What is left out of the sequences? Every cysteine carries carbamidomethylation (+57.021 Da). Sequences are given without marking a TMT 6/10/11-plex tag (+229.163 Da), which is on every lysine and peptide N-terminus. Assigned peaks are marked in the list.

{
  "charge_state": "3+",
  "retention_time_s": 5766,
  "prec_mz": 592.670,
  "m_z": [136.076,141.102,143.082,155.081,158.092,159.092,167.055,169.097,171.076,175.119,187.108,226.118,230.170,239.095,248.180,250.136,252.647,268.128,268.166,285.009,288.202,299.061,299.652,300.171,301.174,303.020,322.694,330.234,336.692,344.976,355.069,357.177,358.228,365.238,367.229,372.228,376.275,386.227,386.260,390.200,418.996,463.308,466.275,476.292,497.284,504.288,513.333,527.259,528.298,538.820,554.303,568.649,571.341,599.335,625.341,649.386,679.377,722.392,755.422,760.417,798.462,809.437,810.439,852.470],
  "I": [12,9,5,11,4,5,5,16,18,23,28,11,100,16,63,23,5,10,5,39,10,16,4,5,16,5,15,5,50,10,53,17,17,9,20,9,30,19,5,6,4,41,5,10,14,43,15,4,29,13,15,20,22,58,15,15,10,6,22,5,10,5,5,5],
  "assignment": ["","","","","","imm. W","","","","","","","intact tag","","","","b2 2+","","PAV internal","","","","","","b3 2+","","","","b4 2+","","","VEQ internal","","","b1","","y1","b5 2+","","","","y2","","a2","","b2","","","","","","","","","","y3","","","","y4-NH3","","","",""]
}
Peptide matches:
- HHPAVVEQWSK (99%)
Chemical formula: C76[13C]8H128N20[15N]2O20
Calculated mass: 1774.9884 Da
Explained intensity: 34%
Bonds covered: 8 of 10
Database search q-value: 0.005
Protein match: Ral GTPase-activating protein subunit beta (RALGAPB, Q86X10)
Taxon: Homo sapiens
Neutral mass: 1774.988 Da
Order not fixed by the main ion series: V6-Q8

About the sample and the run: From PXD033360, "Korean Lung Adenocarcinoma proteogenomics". The sample comes from Homo sapiens. Sample details: material: lung tissue; clinical group: never-smoker lung adenocarcinoma without EGFR or ALK alteration; extract: tryptic peptides, high-pH reversed-phase fraction, global proteome; fraction: 21. For digestion, trypsin was used. Spectra were acquired by HCD fragmentation; the instrument was Q Exactive.